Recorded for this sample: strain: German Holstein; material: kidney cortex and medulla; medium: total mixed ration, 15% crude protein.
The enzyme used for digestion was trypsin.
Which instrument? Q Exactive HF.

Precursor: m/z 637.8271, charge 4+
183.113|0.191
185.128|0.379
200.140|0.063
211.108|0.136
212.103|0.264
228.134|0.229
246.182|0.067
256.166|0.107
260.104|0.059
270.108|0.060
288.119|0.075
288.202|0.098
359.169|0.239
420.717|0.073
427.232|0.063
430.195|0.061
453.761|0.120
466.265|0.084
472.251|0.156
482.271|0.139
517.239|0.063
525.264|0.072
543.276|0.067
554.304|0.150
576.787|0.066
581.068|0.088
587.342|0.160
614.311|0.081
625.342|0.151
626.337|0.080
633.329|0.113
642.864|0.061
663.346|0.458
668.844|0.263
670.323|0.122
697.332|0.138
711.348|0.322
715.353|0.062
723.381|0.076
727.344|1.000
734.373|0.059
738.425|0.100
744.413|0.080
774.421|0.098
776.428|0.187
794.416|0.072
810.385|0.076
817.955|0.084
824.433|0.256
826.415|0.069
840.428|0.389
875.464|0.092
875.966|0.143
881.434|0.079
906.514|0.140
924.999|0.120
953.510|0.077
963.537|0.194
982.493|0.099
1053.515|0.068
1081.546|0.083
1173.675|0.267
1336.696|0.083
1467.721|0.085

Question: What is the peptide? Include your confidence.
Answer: LAASEAATAITHQAMQILGGM[+15.9949]GYVK (99%)

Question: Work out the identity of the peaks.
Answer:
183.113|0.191 n/a
185.128|0.379 b2
200.140|0.063 n/a
211.108|0.136 n/a
212.103|0.264 n/a
228.134|0.229 n/a
246.182|0.067 y2
256.166|0.107 b3
260.104|0.059 n/a
270.108|0.060 int(ASE-H2O)
288.119|0.075 int(ASE)
288.202|0.098 n/a
359.169|0.239 n/a
420.717|0.073 y8++
427.232|0.063 n/a
430.195|0.061 n/a
453.761|0.120 n/a
466.265|0.084 y4
472.251|0.156 n/a
482.271|0.139 n/a
517.239|0.063 n/a
525.264|0.072 b6-H2O
543.276|0.067 b6
554.304|0.150 n/a
576.787|0.066 n/a
581.068|0.088 n/a
587.342|0.160 n/a
614.311|0.081 b7
625.342|0.151 n/a
626.337|0.080 n/a
633.329|0.113 b13++
642.864|0.061 n/a
663.346|0.458 y7-CH4SO
668.844|0.263 b14++
670.323|0.122 y6
697.332|0.138 n/a
711.348|0.322 n/a
715.353|0.062 b8
723.381|0.076 n/a
727.344|1.000 y7
734.373|0.059 b15++
738.425|0.100 n/a
744.413|0.080 n/a
774.421|0.098 n/a
776.428|0.187 y8-CH4SO
794.416|0.072 n/a
810.385|0.076 n/a
817.955|0.084 n/a
824.433|0.256 n/a
826.415|0.069 n/a
840.428|0.389 y8
875.464|0.092 n/a
875.966|0.143 n/a
881.434|0.079 n/a
906.514|0.140 n/a
924.999|0.120 n/a
953.510|0.077 y9
963.537|0.194 n/a
982.493|0.099 n/a
1053.515|0.068 n/a
1081.546|0.083 n/a
1173.675|0.267 n/a
1336.696|0.083 b14
1467.721|0.085 b15
Probable second peptide in the scan: LNPNFLVDFGKEPLGPALAHELR (4+), giving b2 228.134, y2 288.202, y4 554.304, y5 625.342, y6 738.425, y8 906.514, y9 963.537, y11 1173.675